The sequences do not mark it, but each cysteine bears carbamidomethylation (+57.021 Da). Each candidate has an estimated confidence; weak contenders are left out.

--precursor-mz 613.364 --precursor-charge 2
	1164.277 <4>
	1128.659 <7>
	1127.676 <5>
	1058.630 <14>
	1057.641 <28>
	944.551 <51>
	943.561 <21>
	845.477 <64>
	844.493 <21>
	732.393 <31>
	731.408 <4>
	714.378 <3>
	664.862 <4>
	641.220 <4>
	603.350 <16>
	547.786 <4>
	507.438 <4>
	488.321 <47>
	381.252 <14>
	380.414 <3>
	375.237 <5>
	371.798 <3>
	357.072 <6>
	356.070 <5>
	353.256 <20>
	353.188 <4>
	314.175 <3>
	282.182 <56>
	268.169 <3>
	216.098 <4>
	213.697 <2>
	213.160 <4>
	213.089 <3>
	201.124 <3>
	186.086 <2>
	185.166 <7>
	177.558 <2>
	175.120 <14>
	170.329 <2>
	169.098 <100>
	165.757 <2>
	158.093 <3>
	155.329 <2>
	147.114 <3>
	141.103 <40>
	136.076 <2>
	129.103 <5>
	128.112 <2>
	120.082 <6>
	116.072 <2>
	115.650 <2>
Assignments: a2 (141.103) | y1-NH3 (158.093) | b2 (169.098) | y1 (175.120) | internal IV-CO (185.166) | internal LS (201.124) | internal IV (213.160) | b3 (282.182) | a4 (353.256) | y3 (375.237) | b4 (381.252) | y4 (488.321) | y5 (603.350) | y6-H2O (714.378) | y6 (732.393) | y7 (845.477) | y8 (944.551) | y10 (1128.659)
Peptide: PAIVLQ(+0.98)DLSLR
Reliability: high, 99%
PTMs: deamidation on Q6
Elemental formula: C55H96N14O17
Theoretical neutral mass: 1224.7078 Da
Matched intensity: 73%
Bond coverage: 9 of 10
Protein match: Synaptotagmin-12 (SYT12, Q8IV01)
Taxon: Homo sapiens
Neutral mass: 1224.713 Da

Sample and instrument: The sample was obtained from Homo sapiens. The method of fragmentation was HCD.